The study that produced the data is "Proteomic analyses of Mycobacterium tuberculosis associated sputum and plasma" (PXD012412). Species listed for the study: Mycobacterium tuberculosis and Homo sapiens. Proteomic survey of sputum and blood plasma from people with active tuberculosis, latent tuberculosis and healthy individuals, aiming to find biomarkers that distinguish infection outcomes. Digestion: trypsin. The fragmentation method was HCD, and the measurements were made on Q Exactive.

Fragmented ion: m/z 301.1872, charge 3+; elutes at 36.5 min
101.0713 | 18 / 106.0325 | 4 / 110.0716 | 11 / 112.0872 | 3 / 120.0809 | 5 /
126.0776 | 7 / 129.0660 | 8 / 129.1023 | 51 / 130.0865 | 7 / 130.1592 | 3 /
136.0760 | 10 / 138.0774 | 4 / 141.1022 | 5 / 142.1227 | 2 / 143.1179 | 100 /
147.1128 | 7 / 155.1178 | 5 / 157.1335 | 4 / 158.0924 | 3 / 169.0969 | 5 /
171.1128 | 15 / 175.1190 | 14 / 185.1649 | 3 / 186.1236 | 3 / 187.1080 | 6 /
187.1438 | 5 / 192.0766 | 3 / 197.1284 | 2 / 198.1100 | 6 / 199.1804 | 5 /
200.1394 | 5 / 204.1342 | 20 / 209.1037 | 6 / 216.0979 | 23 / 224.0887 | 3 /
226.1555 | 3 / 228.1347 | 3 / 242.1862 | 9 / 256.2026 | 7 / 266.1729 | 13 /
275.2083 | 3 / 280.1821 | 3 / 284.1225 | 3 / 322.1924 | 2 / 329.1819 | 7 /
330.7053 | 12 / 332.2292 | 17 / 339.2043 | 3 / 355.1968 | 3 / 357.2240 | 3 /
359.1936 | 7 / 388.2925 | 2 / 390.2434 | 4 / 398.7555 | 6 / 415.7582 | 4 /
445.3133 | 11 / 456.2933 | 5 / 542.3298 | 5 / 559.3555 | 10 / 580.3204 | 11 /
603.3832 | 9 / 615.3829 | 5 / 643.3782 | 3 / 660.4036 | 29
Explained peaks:
y1 +K	147.11
y2 +K(cam)	332.23
y3 +L	445.31
y5 +SQ	660.40
y5^2	330.71
b2 +GA	129.07
b4 +LS	329.18
y1-H2O	129.10
y1-NH3	130.09
y5-NH3	643.38
y5-NH3^2	322.19
a2	101.07
Sequences that fit: {"GALSQLK(cam)K": "favoured, 65%", "GALSQLKK(cam)": "outside chance, 10%"}
The doubt is over which residue is modified.
Measured neutral mass: 900.540 Da